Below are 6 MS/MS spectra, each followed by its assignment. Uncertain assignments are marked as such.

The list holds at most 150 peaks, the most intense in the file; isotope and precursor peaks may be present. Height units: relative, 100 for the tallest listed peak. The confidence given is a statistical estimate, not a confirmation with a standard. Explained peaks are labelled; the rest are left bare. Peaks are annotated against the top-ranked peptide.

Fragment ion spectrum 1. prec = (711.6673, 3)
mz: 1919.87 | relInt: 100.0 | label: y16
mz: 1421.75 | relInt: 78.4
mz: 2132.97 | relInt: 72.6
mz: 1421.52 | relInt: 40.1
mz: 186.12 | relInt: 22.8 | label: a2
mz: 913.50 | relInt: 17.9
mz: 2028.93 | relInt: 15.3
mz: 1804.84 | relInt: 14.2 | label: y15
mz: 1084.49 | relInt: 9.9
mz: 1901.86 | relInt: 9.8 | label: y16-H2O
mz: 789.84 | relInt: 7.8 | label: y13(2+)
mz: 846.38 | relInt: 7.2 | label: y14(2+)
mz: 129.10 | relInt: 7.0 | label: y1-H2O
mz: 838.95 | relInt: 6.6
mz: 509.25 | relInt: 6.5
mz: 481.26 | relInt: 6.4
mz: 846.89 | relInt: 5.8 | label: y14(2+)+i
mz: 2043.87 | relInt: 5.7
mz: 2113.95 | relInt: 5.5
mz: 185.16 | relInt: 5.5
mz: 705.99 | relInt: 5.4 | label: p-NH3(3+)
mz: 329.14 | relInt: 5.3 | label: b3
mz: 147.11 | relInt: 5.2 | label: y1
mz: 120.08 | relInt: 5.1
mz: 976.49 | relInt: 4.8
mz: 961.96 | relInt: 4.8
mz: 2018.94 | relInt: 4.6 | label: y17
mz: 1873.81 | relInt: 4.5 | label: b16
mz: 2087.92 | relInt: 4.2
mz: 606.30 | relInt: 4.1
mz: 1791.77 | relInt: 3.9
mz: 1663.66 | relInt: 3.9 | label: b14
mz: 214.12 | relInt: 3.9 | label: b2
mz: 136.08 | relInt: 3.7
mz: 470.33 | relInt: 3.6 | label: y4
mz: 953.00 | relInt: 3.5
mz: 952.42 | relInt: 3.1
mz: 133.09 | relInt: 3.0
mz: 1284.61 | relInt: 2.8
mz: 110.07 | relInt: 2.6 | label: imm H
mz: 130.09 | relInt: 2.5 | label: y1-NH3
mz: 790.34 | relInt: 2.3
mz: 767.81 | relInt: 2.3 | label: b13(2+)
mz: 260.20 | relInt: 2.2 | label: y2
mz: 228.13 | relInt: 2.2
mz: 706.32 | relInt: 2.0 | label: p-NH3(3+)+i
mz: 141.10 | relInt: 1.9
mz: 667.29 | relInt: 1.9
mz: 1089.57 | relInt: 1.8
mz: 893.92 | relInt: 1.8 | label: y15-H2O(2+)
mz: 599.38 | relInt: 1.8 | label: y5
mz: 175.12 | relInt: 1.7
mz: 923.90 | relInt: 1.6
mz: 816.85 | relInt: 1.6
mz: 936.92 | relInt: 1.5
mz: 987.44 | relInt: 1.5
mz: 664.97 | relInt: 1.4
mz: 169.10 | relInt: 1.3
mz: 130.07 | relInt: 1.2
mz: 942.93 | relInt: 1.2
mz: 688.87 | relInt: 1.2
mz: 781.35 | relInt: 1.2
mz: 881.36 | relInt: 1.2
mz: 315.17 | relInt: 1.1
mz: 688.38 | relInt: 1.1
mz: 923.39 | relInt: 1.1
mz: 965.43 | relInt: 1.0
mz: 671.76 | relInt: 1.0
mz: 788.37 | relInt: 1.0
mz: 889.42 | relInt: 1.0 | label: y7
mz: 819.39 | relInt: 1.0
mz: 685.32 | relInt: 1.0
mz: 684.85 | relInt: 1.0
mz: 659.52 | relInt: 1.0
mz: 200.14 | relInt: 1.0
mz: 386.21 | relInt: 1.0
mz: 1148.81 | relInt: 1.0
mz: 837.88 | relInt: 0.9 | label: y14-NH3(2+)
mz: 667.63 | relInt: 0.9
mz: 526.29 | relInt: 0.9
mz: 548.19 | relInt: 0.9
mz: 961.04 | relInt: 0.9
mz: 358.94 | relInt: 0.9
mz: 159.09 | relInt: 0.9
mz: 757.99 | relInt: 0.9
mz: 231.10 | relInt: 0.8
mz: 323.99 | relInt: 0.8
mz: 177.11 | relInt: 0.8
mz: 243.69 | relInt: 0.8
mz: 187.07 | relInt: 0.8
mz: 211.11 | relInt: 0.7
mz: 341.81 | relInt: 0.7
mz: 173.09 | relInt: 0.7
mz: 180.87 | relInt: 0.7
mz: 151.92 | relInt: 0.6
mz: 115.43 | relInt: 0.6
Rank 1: NVDLLSDMVQEHDEPILK and a calcium ion in place of two protons (+37.947 Da), position not fixed by the fragments
Chance of being right: 90%
Could also be: n/a

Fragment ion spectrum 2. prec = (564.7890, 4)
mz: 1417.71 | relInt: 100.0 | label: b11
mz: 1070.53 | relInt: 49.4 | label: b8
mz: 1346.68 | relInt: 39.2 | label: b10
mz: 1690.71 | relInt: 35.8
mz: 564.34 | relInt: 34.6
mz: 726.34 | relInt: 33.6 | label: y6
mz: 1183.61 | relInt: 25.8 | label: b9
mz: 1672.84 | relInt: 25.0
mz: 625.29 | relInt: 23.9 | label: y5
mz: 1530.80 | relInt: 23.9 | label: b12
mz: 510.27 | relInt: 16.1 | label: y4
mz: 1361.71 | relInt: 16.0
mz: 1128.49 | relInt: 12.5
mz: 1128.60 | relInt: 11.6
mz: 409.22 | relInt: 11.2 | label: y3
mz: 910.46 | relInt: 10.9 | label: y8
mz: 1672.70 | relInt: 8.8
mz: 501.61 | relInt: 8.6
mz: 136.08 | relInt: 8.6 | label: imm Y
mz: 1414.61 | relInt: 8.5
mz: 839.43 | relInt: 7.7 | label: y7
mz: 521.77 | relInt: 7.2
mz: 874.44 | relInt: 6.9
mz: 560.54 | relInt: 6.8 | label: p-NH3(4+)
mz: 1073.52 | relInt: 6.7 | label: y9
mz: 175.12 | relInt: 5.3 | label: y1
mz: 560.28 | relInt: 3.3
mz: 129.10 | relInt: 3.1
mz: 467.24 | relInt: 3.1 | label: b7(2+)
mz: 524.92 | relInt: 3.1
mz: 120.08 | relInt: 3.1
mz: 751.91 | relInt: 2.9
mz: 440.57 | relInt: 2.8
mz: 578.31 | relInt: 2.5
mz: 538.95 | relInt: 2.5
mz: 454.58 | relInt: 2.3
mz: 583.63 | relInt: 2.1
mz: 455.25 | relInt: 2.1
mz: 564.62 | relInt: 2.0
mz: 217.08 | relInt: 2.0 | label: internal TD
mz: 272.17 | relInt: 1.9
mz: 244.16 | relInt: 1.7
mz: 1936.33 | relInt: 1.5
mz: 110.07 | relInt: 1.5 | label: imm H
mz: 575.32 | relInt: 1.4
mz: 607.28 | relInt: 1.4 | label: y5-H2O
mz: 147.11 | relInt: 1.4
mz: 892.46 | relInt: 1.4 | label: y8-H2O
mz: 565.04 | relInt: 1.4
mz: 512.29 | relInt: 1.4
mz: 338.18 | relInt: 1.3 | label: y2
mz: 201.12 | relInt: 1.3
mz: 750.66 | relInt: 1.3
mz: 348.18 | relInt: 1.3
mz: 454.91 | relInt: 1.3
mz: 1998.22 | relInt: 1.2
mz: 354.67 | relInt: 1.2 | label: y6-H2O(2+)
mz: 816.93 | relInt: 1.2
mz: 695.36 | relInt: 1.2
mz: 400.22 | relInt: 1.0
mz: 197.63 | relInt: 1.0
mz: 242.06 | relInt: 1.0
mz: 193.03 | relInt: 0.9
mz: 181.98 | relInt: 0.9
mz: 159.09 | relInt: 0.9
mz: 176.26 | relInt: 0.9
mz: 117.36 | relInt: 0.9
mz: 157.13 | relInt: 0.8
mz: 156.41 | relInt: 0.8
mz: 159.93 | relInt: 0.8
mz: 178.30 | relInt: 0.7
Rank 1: KRH(cam)EMPPHIYAITDTAYR
Chance of being right: 25%
Could also be: KRHEM(cam)PPHIYAITDTAYR (25%); (cam)-KRHEMPPHIYAITDTAYR (5%); KRHE(cam)MPPHIYAITDTAYR (5%); other (40%)
The doubt is over which residue is modified.

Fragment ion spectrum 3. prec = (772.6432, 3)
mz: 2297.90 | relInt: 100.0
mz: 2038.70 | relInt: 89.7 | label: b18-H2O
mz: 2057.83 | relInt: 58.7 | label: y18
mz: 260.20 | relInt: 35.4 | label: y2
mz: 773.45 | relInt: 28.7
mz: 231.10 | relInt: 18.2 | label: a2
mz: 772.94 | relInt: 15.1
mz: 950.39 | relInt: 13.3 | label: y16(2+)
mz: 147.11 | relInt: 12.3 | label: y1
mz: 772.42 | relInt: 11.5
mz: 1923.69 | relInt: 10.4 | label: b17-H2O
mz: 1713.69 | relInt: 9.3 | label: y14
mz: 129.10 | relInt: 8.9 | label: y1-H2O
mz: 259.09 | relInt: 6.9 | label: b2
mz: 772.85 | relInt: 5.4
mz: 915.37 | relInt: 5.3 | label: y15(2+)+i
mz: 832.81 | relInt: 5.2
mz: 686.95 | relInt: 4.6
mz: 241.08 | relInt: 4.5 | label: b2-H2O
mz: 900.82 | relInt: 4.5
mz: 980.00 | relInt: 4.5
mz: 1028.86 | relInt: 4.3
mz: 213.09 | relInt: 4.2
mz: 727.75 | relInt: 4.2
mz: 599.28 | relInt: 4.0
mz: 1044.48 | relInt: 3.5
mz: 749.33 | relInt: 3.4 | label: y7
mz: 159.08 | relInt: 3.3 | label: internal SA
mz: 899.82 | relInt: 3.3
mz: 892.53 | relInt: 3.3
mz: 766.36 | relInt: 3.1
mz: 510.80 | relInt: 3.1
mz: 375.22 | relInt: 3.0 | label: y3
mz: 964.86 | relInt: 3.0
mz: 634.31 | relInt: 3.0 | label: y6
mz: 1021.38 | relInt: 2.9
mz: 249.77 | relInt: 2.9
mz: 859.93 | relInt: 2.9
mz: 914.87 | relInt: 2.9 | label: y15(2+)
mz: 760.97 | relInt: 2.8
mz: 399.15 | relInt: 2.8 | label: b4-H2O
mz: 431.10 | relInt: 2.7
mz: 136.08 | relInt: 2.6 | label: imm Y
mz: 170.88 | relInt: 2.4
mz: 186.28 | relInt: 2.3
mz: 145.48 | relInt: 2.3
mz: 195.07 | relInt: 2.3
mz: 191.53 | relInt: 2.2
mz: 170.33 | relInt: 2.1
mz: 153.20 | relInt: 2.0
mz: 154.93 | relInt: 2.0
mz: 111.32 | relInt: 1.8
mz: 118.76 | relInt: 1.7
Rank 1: EESAADWALYTYEDGSDDLK with a calcium ion in place of two protons (+37.947 Da); the site is not settled
Chance of being right: 40%
Could also be: other (60%)

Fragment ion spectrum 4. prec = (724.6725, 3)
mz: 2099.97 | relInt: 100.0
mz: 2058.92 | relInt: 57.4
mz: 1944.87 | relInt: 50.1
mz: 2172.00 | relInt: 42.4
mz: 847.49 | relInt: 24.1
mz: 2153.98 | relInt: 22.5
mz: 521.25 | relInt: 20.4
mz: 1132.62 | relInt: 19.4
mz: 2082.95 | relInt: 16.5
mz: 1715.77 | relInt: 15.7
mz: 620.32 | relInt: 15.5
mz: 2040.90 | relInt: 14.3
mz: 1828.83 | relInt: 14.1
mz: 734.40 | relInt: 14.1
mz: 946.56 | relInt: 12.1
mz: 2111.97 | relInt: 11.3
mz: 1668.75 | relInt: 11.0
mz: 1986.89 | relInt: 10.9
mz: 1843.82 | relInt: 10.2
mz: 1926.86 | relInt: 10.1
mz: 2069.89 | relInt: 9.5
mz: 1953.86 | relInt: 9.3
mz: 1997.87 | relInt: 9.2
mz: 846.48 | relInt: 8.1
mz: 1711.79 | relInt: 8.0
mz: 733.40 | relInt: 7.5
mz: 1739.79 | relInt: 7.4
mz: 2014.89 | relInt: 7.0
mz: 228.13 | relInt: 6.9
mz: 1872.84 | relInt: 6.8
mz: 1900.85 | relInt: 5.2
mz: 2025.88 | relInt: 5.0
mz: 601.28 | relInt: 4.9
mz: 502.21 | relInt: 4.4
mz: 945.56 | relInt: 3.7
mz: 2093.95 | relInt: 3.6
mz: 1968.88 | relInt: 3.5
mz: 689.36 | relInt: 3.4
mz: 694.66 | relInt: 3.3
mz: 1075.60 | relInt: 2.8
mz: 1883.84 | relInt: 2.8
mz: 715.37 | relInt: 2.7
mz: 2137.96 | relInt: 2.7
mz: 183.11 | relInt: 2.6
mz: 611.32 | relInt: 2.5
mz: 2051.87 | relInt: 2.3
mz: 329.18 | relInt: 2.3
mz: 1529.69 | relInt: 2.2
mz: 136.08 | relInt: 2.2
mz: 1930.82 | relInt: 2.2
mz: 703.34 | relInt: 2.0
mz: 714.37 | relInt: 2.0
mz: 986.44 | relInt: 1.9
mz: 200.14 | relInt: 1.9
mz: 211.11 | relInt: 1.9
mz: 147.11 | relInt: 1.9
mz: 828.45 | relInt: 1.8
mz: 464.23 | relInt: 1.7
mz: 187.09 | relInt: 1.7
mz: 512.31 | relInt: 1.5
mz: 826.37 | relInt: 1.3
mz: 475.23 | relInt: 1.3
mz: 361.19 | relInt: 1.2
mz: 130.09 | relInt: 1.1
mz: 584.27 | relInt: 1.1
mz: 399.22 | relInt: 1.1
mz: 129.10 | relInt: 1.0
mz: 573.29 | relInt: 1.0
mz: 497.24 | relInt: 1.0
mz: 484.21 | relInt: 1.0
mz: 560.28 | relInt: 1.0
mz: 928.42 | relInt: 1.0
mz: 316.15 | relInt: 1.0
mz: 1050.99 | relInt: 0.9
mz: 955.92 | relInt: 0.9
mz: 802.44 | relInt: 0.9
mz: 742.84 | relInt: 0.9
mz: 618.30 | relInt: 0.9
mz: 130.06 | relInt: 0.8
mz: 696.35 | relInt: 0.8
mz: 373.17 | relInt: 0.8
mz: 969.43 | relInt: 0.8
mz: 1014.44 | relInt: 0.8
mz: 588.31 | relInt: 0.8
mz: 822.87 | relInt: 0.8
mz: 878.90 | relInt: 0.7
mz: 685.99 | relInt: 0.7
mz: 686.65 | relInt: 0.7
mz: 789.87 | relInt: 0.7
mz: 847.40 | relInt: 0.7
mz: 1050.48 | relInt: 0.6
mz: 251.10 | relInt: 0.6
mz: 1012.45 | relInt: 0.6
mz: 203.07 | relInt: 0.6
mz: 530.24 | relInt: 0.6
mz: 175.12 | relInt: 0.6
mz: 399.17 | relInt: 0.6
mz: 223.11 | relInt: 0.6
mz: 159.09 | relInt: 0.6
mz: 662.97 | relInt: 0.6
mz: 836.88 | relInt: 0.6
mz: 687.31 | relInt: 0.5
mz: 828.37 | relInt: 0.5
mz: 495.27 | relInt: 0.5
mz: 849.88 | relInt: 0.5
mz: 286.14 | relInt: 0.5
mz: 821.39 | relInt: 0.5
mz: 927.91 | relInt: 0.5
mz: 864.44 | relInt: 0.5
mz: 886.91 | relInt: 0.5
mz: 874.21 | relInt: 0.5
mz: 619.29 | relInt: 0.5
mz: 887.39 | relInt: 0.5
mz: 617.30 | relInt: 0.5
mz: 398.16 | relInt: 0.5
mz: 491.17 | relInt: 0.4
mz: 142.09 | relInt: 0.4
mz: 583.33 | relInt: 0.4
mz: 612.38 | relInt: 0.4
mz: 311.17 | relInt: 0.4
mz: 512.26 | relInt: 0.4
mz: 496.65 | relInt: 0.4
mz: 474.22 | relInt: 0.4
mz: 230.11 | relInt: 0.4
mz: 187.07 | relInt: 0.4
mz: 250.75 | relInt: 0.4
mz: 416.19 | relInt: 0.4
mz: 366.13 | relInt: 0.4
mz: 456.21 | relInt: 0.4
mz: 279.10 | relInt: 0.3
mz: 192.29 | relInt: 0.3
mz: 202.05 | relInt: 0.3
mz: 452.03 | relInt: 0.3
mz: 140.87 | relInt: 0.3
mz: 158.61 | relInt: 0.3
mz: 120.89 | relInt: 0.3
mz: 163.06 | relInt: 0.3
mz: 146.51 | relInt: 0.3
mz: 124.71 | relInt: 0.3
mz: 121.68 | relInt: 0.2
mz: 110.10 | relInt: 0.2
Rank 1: no reliable match

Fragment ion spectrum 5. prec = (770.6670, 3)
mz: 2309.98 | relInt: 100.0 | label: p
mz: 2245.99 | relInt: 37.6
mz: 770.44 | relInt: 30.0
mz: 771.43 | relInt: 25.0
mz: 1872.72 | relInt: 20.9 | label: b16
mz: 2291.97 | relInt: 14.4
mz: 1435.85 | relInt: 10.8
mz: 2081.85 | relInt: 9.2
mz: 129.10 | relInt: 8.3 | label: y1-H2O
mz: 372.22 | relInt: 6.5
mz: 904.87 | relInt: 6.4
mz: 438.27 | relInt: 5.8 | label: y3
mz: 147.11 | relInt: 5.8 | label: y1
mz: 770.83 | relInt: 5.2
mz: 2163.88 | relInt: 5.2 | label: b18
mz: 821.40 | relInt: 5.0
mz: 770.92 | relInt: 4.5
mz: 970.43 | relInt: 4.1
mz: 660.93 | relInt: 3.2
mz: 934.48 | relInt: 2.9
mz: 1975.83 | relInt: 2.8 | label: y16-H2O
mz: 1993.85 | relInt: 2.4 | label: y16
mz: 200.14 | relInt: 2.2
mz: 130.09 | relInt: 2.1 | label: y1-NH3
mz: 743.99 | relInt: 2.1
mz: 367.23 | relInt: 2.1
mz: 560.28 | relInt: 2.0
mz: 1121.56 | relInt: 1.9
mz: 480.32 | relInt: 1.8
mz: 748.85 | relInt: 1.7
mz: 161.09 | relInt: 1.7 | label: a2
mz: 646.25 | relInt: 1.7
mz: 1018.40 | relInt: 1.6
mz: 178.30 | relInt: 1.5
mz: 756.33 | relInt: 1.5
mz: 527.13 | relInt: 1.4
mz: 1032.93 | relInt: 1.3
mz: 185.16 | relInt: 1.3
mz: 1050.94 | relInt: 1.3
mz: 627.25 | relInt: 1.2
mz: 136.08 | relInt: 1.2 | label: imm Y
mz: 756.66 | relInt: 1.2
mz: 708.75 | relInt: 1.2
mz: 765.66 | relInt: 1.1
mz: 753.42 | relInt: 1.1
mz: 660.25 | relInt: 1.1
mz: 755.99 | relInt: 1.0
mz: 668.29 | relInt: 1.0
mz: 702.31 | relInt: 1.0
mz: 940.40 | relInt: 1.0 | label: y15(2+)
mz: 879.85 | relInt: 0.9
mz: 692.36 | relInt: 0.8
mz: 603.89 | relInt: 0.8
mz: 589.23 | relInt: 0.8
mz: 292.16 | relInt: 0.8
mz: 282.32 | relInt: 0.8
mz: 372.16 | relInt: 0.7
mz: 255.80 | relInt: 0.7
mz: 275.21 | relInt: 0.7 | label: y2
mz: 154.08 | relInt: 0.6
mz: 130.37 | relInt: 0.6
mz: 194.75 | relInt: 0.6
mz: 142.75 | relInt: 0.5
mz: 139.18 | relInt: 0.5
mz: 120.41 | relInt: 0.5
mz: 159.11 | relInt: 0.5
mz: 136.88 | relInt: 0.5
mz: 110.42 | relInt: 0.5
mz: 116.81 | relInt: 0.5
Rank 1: TSQNSELNNM(ox)QDLVEDYKK plus a calcium ion in place of two protons (+37.947 Da), site not determined
Chance of being right: 40%
Could also be: other (60%)

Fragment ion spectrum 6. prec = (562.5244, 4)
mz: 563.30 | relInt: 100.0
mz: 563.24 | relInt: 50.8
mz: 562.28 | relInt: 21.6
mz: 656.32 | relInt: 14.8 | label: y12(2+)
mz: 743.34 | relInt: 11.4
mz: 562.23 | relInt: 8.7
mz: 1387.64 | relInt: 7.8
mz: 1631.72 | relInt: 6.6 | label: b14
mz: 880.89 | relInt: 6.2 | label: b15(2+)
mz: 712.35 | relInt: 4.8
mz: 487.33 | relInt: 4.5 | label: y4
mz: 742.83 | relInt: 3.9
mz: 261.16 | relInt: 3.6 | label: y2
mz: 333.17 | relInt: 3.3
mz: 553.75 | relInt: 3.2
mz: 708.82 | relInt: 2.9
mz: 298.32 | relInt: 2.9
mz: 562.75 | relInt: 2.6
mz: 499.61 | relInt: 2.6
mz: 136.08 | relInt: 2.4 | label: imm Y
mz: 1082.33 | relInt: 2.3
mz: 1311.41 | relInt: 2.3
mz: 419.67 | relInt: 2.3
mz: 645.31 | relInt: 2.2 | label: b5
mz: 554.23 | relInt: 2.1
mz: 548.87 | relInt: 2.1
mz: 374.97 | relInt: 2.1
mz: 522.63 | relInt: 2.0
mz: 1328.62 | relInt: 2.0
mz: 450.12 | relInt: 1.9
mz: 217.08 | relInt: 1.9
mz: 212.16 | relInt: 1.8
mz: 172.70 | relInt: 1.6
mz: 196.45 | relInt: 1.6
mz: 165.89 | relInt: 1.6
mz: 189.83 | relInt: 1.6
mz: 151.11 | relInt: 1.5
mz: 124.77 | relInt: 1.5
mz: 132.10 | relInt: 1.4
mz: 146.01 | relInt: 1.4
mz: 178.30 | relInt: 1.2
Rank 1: NFHVFYQLLSGASEELLNK + a calcium ion in place of two protons (+37.947 Da) (site open)
Chance of being right: 30%
Could also be: other (70%)

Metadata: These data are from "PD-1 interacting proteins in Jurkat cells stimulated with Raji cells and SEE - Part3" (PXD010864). The biological material was derived from Homo sapiens. Proteolytic enzyme: trypsin. Instrument for these spectra: Orbitrap Fusion Lumos. Peaks come from MaxQuant's processed lists, in which most multiply charged fragments are given as 1+.